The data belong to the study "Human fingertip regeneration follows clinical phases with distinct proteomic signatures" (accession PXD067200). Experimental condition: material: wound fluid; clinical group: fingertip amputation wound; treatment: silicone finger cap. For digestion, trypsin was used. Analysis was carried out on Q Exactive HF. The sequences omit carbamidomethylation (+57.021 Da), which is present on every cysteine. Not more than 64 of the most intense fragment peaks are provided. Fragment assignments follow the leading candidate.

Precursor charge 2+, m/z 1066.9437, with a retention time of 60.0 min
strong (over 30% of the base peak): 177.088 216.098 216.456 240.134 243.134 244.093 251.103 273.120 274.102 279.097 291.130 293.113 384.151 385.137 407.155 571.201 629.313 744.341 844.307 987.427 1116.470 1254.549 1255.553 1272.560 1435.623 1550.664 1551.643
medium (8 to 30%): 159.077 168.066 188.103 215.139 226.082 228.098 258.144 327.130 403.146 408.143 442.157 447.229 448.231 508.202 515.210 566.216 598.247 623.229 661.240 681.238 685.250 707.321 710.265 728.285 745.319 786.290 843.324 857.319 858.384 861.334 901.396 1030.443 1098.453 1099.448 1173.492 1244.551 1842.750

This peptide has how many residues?
18 residues in total.

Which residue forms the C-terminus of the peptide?
Glycine, symbol G.

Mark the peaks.
177.088 y2 +TG | 291.130 y3 +N | 861.334 y7 | 243.134 b2 +LE | 629.313 b5 +EKE | 744.341 b6 +D | 858.384 b7 +N | 987.427 b8 +E | 1116.470 b9 +E | 1173.492 b10 +G | 1272.560 b11 +V | 1435.623 b12 +Y | 1842.750 b15 +DYE | 159.077 y2-H2O | 273.120 y3-H2O | 274.102 y3-NH3 | 403.146 y4-NH3 | 681.238 y6-NH3 | 843.324 y7-H2O | 844.307 y7-NH3 | 1098.453 b9-H2O | 1099.448 b9-NH3 | 1254.549 b11-H2O | 215.139 a2 | 188.103 int(NT-CO) | 216.098 int(NT) | 226.082 int(NE-H2O) | 240.134 int(EK-H2O) | 244.093 int(NE) | 251.103 int(YD-CO) | 258.144 int(EK) | 279.097 int(YD) | 293.113 int(YE) | 407.155 int(YEN) | 408.143 int(DYE) | 508.202 int(YENT) | 571.201 int(YDYE) | 1255.553 b11-H2O 13C

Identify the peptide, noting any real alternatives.
LEEKEDNEEGVYDYENTG
Chance of being right: 99%

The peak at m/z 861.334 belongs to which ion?
The m/z 861.334 peak is y7, meaning the last 7 residues (YDYENTG), charge 1+.

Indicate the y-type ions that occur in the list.
y2, y3 and y7.